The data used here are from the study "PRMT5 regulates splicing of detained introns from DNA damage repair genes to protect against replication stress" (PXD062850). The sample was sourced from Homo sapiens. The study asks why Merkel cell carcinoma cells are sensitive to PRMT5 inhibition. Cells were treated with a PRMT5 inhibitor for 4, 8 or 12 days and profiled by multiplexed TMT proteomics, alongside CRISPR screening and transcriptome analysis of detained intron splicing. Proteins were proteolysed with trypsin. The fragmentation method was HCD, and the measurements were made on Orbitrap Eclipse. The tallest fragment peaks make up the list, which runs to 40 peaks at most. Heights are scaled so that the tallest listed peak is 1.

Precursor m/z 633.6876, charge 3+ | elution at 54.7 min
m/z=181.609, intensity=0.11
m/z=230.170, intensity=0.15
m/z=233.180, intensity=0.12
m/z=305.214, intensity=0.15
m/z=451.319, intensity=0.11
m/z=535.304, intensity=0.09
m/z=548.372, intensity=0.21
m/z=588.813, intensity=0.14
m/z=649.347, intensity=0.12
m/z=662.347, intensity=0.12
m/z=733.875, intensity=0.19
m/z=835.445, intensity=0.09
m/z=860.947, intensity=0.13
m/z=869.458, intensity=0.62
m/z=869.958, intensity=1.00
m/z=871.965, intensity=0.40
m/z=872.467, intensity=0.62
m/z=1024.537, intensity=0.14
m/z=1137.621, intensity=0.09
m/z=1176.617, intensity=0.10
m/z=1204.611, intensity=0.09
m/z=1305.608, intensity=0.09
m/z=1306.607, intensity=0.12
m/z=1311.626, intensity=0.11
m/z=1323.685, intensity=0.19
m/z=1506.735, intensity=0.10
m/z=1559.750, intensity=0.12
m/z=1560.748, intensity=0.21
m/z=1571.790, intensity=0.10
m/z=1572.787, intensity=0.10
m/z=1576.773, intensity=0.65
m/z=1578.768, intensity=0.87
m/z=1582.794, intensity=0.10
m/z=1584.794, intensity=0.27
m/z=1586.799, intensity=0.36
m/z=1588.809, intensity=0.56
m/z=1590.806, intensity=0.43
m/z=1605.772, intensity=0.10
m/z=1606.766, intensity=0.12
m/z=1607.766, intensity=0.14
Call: no peptide assigned
Neutral mass: 1898.041 Da